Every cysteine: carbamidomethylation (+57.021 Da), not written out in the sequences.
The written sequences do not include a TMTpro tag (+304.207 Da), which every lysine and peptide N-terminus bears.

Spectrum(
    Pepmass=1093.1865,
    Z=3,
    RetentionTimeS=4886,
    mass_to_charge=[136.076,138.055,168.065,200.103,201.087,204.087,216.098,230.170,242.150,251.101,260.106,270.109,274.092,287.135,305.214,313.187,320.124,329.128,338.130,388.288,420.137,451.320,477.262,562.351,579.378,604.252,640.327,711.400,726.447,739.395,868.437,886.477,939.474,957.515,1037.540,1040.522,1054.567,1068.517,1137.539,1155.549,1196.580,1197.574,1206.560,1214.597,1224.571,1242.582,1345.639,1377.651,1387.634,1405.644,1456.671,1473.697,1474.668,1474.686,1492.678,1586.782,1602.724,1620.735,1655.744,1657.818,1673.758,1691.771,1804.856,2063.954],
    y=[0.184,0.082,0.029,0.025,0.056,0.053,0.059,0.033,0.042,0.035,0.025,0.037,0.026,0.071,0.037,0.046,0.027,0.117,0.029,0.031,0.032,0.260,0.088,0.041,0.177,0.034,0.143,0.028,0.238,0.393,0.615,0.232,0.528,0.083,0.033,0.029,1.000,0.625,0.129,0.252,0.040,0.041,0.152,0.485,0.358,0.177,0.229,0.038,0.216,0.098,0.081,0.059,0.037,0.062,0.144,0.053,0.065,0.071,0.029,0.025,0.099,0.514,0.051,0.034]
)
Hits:
1. GDYVEAESSYSQALQMCPACFQK	99%
Modifications: only the fixed ones; Molecular formula: C129[13C]14H219N31[15N]4O46S3; Monoisotopic mass: 3276.5387 Da; Error: -0.3 ppm; Cleavages seen: 21 of 22; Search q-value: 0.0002; Protein: Tetratricopeptide repeat domain 1 (Ttc1, A0ABK0LFF9); Location: 130-152; Species: Rattus norvegicus
Interpreted peaks:
136.076 → immonium Y
200.103 → QA internal
201.087 → EA internal
216.098 → SQ internal
242.150 → LQ internal
251.101 → SY internal
260.106 → QM internal
287.135 → SQA internal
305.214 → cleaved tag
313.187 → QAL internal
329.128 → CPA internal
420.137 → QMC internal
451.320 → y1
477.262 → b2
562.351 → y2-NH3
579.378 → y2
604.252 → PACFQ internal
640.327 → b3
711.400 → a4
726.447 → y3
739.395 → b4
868.437 → b5
886.477 → y4
939.474 → b6
957.515 → y5
1037.540 → y6-NH3
1040.522 → a7
1054.567 → y6
1068.517 → b7
1137.539 → b8-H2O
1155.549 → b8
1197.574 → y7-NH3
1214.597 → y7
1224.571 → b9-H2O
1242.582 → b9
1345.639 → y8
1377.651 → a10
1387.634 → b10-H2O
1405.644 → b10
1456.671 → y9-NH3
1473.697 → y9
1474.668 → b11-H2O
1492.678 → b11
1586.782 → y10
1602.724 → b12-H2O
1620.735 → b12
1657.818 → y11
1673.758 → b13-H2O
1691.771 → b13
1804.856 → b14
2063.954 → b16

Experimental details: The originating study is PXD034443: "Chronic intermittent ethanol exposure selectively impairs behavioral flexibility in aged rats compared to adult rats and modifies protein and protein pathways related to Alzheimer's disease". Derived from Rattus norvegicus. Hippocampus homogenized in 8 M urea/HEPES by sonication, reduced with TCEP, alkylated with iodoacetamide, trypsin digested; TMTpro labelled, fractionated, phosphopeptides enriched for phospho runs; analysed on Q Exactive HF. Sample details: material: hippocampus; time: young adult (8 weeks old at start); tmt mix: ethanol gavage and water gavage rats; fraction: 22. For digestion, trypsin was used. Acquired on Q Exactive HF.